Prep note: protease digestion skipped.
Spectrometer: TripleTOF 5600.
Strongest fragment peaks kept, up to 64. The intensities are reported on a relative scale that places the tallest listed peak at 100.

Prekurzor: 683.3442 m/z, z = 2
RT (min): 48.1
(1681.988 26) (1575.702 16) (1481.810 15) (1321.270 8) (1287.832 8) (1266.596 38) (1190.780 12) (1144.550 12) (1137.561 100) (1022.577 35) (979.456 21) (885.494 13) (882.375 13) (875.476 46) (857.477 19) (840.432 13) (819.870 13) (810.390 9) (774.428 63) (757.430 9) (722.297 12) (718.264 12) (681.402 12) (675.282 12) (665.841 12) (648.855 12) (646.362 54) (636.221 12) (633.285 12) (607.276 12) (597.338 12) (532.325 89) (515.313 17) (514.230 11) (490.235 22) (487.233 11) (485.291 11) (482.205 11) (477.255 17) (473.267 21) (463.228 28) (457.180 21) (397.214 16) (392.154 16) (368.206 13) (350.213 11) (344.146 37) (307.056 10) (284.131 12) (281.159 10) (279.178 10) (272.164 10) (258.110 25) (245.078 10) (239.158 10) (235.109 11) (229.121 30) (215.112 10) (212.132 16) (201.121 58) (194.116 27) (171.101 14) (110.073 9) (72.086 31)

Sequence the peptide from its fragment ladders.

Precursor record: m/z 683.3442 | charge 2+ | neutral mass 1364.674 Da.

y series (read from the C-terminus; start 19.018, water plus a proton):
y? 532.325: +513.307 = residues not identified by this step
y? 646.362: +114.037 = N
y? 774.428: +128.066 = Q
y? 875.476: +101.048 = T
y? 1137.561: +262.085 = possibly D + F, or M + M
y? 1266.596: +129.035 = E
Beyond the last y ion, up to the whole peptide (MH+): 99.09 = V

The b series goes from the N-terminus, and its starting value is a proton (1.007):
b2 229.121: +228.114 = possibly D + L/I, or E + V
b3 344.146: +115.025 = D

Across the two ladders, b 344.146 to the complement of y 875.476: 147.07 = F

Partial sequence: VEDFTQN{513.307}.

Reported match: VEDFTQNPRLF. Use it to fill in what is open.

PRLF weighs 513.306, for the gap of 513.307.
Calculated mass 1364.672 Da; observed 1364.674 Da.

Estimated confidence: firm, 99%
Fragment matches: a2+ at 201.121, b2+ at 229.121, ED internal at 245.078, b3+ at 344.146, NPR internal at 368.206, y4+ at 532.325, y5+ at 646.362, y6+ at 774.428, y7-H2O+ at 857.477, y7+ at 875.476, y9+ at 1137.561, y10+ at 1266.596